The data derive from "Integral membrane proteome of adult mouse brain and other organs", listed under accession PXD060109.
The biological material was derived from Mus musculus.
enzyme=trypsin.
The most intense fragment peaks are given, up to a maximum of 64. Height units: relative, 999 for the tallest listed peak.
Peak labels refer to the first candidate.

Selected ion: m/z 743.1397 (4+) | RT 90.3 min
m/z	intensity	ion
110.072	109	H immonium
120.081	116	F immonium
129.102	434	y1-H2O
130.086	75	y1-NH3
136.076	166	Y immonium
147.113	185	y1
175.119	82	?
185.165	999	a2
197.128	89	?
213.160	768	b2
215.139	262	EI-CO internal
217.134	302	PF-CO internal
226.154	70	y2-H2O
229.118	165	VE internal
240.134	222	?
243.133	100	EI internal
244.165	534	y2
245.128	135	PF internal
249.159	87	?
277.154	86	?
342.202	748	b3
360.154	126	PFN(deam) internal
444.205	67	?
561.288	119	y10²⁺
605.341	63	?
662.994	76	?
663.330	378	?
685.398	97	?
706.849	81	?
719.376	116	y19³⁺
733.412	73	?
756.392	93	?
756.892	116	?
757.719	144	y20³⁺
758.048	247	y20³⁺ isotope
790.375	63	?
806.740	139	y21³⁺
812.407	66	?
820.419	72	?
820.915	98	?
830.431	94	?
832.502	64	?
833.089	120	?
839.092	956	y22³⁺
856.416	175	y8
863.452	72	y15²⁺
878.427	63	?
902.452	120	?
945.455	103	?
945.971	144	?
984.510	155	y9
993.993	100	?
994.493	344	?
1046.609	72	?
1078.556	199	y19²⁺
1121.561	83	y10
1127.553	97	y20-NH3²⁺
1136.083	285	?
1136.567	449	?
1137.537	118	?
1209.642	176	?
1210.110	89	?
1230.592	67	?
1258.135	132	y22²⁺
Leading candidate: IVEIPFN(deam)STNKYQLSIHKNPNASEPK (confidence 0.80); alternatively IVEIPFNSTN(deam)KYQLSIHKNPNASEPK (confidence 0.05)
Localization is not certain.
Protein match: Sodium/potassium-transporting ATPase subunit alpha-1 (Atp1a1, Q8VDN2); Location: 477-502; Species: Mus musculus